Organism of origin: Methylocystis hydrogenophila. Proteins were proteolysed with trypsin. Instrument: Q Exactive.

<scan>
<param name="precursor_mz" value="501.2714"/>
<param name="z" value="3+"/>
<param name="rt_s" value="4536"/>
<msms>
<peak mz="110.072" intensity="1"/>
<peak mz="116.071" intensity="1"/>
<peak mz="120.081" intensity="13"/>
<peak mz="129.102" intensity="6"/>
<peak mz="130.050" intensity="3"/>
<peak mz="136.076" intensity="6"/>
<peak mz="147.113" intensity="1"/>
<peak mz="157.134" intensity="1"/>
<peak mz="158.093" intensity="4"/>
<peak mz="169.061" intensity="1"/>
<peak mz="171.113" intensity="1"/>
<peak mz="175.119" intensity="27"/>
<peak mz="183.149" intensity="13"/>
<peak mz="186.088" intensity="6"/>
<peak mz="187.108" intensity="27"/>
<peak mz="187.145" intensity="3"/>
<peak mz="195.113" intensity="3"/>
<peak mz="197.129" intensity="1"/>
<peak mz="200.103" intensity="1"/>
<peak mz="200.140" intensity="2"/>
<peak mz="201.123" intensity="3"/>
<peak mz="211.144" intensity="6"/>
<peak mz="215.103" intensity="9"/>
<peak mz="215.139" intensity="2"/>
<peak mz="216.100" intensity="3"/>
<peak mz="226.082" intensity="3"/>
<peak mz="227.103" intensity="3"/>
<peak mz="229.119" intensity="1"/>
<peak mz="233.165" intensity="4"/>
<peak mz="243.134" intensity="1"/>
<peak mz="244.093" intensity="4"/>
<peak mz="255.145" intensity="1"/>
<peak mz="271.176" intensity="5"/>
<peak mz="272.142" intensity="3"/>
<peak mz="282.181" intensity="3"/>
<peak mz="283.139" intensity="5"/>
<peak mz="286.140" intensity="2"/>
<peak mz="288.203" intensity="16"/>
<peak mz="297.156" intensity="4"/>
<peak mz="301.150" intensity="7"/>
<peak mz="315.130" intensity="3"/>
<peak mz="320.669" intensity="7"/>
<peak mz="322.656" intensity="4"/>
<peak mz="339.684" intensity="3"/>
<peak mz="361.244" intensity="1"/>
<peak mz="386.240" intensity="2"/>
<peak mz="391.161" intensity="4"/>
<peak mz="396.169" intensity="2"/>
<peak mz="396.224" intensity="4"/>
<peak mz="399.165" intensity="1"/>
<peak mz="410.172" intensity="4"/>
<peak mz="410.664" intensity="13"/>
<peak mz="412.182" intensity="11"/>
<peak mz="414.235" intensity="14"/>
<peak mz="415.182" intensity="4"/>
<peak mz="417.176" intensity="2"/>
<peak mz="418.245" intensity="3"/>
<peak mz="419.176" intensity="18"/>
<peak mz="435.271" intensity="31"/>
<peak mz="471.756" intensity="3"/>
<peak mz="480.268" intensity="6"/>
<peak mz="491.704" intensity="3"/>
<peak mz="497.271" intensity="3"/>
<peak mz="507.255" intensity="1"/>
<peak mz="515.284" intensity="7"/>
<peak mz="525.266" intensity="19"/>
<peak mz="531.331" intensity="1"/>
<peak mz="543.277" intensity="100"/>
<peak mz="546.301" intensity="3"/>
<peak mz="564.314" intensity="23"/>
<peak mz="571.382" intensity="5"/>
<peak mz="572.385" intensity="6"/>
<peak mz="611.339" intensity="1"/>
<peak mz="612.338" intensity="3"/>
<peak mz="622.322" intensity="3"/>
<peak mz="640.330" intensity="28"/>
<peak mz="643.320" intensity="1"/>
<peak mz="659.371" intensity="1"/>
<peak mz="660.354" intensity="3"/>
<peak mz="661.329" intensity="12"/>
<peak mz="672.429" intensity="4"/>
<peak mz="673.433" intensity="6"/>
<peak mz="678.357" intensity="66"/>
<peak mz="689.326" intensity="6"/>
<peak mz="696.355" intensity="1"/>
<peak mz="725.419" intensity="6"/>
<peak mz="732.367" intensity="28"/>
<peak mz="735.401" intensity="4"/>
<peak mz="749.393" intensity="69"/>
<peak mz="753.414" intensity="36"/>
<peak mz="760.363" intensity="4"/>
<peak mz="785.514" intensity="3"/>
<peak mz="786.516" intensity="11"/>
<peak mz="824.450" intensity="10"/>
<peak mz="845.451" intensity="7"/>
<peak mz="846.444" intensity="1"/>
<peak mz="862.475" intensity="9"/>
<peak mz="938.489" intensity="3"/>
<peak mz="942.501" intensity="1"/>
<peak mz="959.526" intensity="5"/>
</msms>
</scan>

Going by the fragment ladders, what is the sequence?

Neutral mass 1500.792 Da (precursor m/z 501.2714, 3+).

y ladder, starting at 19.018 for water plus a proton, read from the C-terminus:
y1 175.119: +156.101 = R
y2 288.203: +113.084 = L/I
y3 435.271: +147.068 = F
y4 564.314: +129.043 = E
y5 678.357: +114.043 = N
y6 749.393: +71.036 = A
y7 862.475: +113.082 = L/I
y8 959.526: +97.051 = P
Remaining mass between the last y ion and MH+: 542.27 = residues not identified by this step

b ions, from the N-terminus, starting at a proton (1.007):
b? 301.150: +300.143 = residues not identified by this step
b? 414.235: +113.085 = L/I
b? 543.277: +129.042 = E
b? 640.330: +97.053 = P
b? 753.414: +113.084 = L/I
b? 824.450: +71.036 = A
b? 938.489: +114.039 = N

Partial sequence: <300.143>LEPLANEFLR. L is written for L/I.

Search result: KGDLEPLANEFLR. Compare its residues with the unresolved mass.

300.143 Da is KGD, whose residues add up to 300.143.
Calculated mass 1500.794 Da; observed 1500.792 Da.

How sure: 0.99
Annotation: y1 +R at 175.12; y2 +L at 288.20; y3 +F at 435.27; y4 +E at 564.31; y5 +N at 678.36; y5(2+) at 339.68; y6 +A at 749.39; y7 +L at 862.48; y8 +P at 959.53; y8(2+) at 480.27; b3 +KGD at 301.15; b4 +L at 414.24; b5 +E at 543.28; b5(2+) at 272.14; b6 +P at 640.33; b6(2+) at 320.67; b7 +L at 753.41; b8 +A at 824.45; b9 +N at 938.49; y1-NH3 at 158.09; y2-NH3 at 271.18; y3-NH3 at 418.25; y4-H2O at 546.30; y5-NH3 at 661.33; y6-NH3 at 732.37; y7-NH3 at 845.45; y8-NH3 at 942.50; y8-NH3(2+) at 471.76; b3-H2O at 283.14; b4-H2O at 396.22; b5-H2O at 525.27; b6-H2O at 622.32; b7-H2O at 735.40; a4 at 386.24; a5 at 515.28; a6 at 612.34; a7 at 725.42; int(PL-CO) at 183.15; int(AN) at 186.09; int(DL-CO) at 201.12; int(PL) at 211.14; int(LE-CO) at 215.14; int(NE-CO) at 216.10; int(NE-H2O) at 226.08; int(EP) at 227.10; int(DL) at 229.12; int(LE) at 243.13; int(NE) at 244.09; int(PLA) at 282.18; int(GDL) at 286.14; int(ANE) at 315.13; int(NEF) at 391.16; int(GDLE) at 415.18; immonium F at 120.08